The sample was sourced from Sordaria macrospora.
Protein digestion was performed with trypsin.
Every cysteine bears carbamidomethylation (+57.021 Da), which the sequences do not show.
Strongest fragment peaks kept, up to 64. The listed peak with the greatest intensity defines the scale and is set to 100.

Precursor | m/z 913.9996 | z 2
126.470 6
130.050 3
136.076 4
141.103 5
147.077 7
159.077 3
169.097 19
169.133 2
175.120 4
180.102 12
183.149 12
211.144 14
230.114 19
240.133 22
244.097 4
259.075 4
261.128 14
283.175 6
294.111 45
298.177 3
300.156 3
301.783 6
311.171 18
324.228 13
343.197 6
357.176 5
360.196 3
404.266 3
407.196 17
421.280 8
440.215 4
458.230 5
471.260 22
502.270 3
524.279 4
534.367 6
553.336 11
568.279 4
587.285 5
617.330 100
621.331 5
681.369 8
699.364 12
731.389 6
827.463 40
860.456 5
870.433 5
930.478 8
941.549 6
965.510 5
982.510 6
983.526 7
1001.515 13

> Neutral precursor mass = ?
1825.985 Da, obtained as 2 × (m/z − 1.00728).

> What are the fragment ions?
147.077	y1 +Q
294.111	y2 +M[Oxidation]
407.196	y3 +L
617.330	y5 +PL
827.463	y7 +PL
159.077	b2 +SA
230.114	b3 +A
343.197	b4 +L
458.230	b5 +D
699.364	b7 +QL
130.050	y1-NH3
502.270	y4-H2O
553.336	y5-CH4SO
440.215	b5-H2O
568.279	b6-H2O
681.369	b7-H2O
870.433	b9-NH3
982.510	b10-H2O
183.149	int LP-CO
211.144	int LP
261.128	int LM[Oxidation]
300.156	int ALD
324.228	int LPL
357.176	int LDQ
421.280	int LPLP
471.260	int PLLM[Oxidation]
534.367	int PLPLL

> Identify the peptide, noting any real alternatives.
SAALDQLSTLPLPLLM[Oxidation]Q
Certainty: secure, 99%

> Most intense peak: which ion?
That peak, m/z 617.330, is y5: the last 5 residues (PLLMQ), charge 1+.

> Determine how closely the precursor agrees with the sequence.
Calculation gives m/z 914.0002, hence an error of -0.7 ppm.